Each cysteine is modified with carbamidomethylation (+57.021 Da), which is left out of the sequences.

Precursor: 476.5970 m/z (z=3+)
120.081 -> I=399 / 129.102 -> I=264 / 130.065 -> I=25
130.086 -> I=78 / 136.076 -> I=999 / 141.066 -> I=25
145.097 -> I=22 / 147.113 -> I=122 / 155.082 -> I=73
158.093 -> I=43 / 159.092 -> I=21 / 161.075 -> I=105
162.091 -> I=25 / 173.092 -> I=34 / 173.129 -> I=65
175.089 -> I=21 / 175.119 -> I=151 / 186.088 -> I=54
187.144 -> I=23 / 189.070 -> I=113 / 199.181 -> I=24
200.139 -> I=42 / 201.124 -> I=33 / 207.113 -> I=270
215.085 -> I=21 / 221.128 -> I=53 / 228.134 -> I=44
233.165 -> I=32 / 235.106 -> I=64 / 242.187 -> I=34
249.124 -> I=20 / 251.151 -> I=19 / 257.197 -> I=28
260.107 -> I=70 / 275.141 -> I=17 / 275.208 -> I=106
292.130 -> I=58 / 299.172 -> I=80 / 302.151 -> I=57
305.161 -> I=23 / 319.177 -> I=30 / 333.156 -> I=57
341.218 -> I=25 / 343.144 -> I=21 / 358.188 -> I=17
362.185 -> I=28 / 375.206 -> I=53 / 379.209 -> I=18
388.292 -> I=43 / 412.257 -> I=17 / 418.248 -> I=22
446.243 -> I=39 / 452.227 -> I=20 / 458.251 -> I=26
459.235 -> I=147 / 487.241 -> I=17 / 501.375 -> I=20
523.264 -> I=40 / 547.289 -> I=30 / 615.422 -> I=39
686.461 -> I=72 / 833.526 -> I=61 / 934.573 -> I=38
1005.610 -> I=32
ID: YAGMATFANLIKK
Estimated confidence: high
Calculated mass: 1426.7643 Da
Precursor mass error: +3.4 ppm
Intensity explained: 77%
Backbone bonds with an ion: 11 of 12
From protein: Enolase (eno, Q73P50)
Location: 421-433
Species: Treponema denticola
Measured neutral mass: 1426.769 Da
Order not fixed by the main ion series: Y1-A2
What each peak is: immonium F 120.081; y1-H2O 129.102; y1-NH3 130.086; immonium Y 136.076; internal AT-CO 145.097; y1 147.113; internal AT-H2O 155.082; internal AN-CO 158.093; internal GM-CO 161.075; internal AT 173.092; internal AN 186.088; internal GM 189.070; internal NL-CO 200.139; a2 207.113; internal TF-CO 221.128; internal NL 228.134; b2 235.106; internal IK 242.187; internal TF 249.124; y2-H2O 257.197; internal AGM 260.107; y2 275.208; b3 292.130; internal ANL 299.172; internal FAN 333.156; internal NLI 341.218; y3 388.292; internal ANLI 412.257; internal FANL 446.243; y4 501.375; y5 615.422; y6 686.461; y7 833.526; y8 934.573; y9 1005.610

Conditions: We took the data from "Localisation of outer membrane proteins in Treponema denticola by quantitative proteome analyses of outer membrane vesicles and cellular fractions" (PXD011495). The sample was sourced from Treponema denticola ATCC 35405. Experimental condition: strain: ATCC 35405. enzyme=trypsin. The fragmentation method was HCD, and the measurements were made on Q Exactive.